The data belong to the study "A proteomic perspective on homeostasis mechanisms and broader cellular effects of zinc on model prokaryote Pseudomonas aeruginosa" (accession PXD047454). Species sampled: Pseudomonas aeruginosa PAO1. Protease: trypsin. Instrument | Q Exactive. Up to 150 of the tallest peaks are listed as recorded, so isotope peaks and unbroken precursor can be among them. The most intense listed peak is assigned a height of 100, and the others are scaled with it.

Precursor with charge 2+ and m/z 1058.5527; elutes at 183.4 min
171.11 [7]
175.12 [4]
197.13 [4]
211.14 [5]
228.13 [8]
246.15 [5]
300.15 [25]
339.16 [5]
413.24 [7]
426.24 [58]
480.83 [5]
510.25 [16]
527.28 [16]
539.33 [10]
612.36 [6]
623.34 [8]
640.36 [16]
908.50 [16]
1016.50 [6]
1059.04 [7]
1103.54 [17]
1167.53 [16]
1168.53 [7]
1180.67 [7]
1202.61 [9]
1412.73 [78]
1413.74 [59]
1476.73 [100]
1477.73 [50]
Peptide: GIELNIPLVSAAM[Oxidation]DTVTEAR - strong, 90%
PTMs: oxidation on M13
Molecular formula: C90H154N24O32S
Theoretical neutral mass: 2115.0882 Da
Mass error: +1.3 ppm
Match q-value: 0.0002
Measured neutral mass: 2115.091 Da
Marked peaks:
* 171.11 = b2
* 175.12 = y1
* 211.14 = int. IP
* 228.13 = int. LN
* 246.15 = y2
* 300.15 = b3
* 413.24 = b4
* 510.25 = b5-NH3
* 527.28 = b5
* 623.34 = b6-NH3
* 640.36 = b6
* 1016.50 = y10-CH4SO
* 1103.54 = y11-CH4SO
* 1167.53 = y11
* 1168.53 = y11 iso1
* 1412.73 = y14-CH4SO
* 1413.74 = y14-CH4SO iso1
* 1476.73 = y14
* 1477.73 = y14 iso1